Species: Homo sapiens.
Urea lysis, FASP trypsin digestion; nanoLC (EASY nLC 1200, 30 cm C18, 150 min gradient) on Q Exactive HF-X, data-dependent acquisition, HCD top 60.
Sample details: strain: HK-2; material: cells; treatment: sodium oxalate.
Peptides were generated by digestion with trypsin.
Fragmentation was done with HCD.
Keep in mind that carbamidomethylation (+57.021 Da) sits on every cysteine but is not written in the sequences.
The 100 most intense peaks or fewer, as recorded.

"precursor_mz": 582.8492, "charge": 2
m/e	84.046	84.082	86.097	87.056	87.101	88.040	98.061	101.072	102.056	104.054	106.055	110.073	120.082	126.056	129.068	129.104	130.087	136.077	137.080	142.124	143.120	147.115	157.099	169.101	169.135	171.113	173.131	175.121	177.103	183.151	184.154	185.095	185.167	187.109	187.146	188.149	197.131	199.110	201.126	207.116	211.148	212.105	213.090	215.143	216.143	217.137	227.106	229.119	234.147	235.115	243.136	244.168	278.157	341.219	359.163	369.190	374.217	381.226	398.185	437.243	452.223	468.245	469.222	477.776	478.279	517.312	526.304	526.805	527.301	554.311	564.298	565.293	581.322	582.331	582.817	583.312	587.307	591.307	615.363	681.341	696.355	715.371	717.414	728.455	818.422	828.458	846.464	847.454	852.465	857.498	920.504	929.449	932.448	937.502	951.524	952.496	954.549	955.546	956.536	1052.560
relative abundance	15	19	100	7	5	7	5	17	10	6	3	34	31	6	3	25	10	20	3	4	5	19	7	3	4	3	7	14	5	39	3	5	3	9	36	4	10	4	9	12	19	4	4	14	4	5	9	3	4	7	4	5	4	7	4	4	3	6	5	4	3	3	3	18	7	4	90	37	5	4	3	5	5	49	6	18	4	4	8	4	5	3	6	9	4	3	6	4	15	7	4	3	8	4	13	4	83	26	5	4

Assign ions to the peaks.
175.12: y1 | 374.22: y3 | 615.36: y5 | 728.46: y6 | 857.50: y7 | 954.55: y8 | 477.78: y8++ | 526.30: y9++ | 211.15: b2 | 437.24: b4 | 937.50: y8-NH3 | 183.15: a2 | 84.05: imm. E-H2O | 86.10: imm. L/I | 101.07: imm. Q | 102.06: imm. E | 87.10: imm. L/I isotope | 184.15: a2 isotope | 478.28: y8++ isotope | 526.81: y9++ isotope | 527.30: y9++ 2nd isotope | 955.55: y8 isotope

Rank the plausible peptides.
LPPEIQLAQR, 0.99

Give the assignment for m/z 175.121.
It is y1 at m/z 175.121: the last residue (R), charge 1+.